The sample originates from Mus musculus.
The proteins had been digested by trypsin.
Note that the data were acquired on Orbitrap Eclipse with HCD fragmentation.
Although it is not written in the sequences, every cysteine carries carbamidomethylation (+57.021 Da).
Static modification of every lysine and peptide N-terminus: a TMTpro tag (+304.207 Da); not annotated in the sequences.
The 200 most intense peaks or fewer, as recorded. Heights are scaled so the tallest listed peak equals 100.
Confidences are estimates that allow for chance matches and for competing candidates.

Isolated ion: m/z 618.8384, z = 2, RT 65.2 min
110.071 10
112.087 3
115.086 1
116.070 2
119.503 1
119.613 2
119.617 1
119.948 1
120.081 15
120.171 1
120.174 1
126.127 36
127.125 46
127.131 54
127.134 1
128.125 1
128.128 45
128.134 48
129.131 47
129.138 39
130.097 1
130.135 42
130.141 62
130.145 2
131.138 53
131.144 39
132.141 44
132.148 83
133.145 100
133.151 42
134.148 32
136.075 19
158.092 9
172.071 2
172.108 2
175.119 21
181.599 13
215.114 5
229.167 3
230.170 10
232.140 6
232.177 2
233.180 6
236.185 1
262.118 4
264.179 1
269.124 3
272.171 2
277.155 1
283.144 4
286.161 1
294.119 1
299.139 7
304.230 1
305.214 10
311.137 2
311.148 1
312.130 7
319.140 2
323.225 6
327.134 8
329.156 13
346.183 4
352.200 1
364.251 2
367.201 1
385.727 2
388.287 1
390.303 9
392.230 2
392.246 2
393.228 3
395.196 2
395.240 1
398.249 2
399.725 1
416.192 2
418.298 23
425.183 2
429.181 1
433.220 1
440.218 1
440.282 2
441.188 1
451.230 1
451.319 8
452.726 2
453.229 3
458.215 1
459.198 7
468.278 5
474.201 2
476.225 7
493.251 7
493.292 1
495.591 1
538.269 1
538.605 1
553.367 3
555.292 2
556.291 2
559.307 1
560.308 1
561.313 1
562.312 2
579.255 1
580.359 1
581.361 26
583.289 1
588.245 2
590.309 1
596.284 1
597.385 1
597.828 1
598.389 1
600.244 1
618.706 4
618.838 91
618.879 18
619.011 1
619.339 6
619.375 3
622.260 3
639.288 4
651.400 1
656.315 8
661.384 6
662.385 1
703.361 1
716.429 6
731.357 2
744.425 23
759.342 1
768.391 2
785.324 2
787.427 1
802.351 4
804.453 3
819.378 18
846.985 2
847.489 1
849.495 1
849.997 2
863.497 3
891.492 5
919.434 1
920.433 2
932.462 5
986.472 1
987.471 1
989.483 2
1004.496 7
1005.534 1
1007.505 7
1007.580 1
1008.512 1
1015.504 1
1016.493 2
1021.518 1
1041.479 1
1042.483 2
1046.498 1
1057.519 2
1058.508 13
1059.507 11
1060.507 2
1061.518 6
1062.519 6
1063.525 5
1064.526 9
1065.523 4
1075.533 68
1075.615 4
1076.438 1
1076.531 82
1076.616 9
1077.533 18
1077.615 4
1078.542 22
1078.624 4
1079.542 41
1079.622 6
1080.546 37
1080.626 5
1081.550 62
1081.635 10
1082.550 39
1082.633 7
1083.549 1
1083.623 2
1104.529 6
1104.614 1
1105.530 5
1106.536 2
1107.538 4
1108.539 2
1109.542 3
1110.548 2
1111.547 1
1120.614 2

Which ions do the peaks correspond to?
tag reporter: 133.145
precursor 2+: 618.838
tag reporter: 132.148
tag reporter: 130.141
tag reporter: 127.131
tag reporter: 131.138
tag reporter: 128.134
tag reporter: 129.131
tag reporter: 127.125
tag reporter: 128.128
tag reporter: 132.141
tag reporter: 130.135
tag reporter: 133.151
tag reporter: 131.144
tag reporter: 129.138
tag reporter: 126.127
tag reporter: 134.148
b2: 581.361
b3: 744.425
b1: 418.298
y1: 175.119
Imm-Y: 136.075
y6: 819.378
Imm-F: 120.081
y3-NH3: 329.156
whole tag: 305.214
a1: 390.303
y1-NH3: 158.092
y5: 656.315
y4: 493.251
y4-NH3: 476.225
a3: 716.429
y2: 232.140
precursor 2+ iso1: 619.339
b4: 891.492
y2-NH3: 215.114
y3: 346.183
y5-NH3: 639.288
y6-NH3: 802.351
Imm-R-NH3: 112.087
a2: 553.367
a4: 863.497
internal FNG: 319.140
internal YYF: 474.201
tag reporter: 130.145
internal YFN: 425.183
internal YYFN: 588.245
tag reporter: 128.125
b5: 1005.534
tag reporter: 127.134

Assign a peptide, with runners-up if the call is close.
LYYFNGR (0.99)

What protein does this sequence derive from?
Glutathione S-transferase A4 (Gsta4, P24472), residues 7 to 13.

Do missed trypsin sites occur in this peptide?
None were missed.

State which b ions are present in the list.
b1, b2, b3, b4 and b5.